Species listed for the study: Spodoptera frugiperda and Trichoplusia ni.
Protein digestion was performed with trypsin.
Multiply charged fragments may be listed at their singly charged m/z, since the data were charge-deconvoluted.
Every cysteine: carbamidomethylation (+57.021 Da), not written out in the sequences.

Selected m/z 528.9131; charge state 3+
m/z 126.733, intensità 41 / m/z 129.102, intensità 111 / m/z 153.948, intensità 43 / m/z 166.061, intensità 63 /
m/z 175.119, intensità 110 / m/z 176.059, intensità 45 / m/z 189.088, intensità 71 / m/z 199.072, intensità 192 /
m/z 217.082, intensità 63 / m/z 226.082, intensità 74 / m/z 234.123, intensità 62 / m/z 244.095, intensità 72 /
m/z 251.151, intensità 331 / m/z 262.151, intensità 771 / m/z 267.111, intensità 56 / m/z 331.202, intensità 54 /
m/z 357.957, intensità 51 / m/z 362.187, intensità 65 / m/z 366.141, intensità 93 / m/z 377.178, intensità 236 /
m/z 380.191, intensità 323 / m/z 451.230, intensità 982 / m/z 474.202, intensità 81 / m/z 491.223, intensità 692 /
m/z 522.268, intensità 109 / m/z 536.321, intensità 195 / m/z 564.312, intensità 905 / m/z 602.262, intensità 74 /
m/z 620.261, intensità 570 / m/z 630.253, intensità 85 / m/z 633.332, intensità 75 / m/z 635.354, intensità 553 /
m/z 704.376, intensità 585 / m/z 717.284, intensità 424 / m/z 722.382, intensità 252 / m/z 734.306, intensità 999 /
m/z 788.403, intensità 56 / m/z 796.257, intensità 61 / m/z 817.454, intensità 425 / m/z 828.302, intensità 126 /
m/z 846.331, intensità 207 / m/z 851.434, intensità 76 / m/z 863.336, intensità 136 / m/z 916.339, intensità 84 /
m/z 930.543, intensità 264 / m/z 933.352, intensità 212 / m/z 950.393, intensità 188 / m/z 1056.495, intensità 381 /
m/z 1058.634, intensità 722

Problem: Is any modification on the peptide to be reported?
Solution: No, there is none to report.

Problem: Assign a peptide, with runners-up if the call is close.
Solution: IHEAIASENENDSR
Conf.: 99%

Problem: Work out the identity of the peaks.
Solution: y1 = 175.119, y2 = 262.151, y3 = 377.178, y4 = 491.223, y5 = 620.261, y6 = 734.306, y7 = 863.336, y8 = 950.393, b2 = 251.151, b3 = 380.191, b4 = 451.230, b5 = 564.312, b6 = 635.354, b7 = 722.382, b8 = 851.434, y4-NH3 = 474.202, y5-H2O = 602.262, y6-NH3 = 717.284, y7-NH3 = 846.331, y8-NH3 = 933.352, b3-H2O = 362.187, b7-H2O = 704.376, a5 = 536.321, int. SE-CO = 189.088, int. SE-H2O = 199.072, int. SE = 217.082, int. EN-H2O = 226.082, int. EN = 244.095, int. HE = 267.111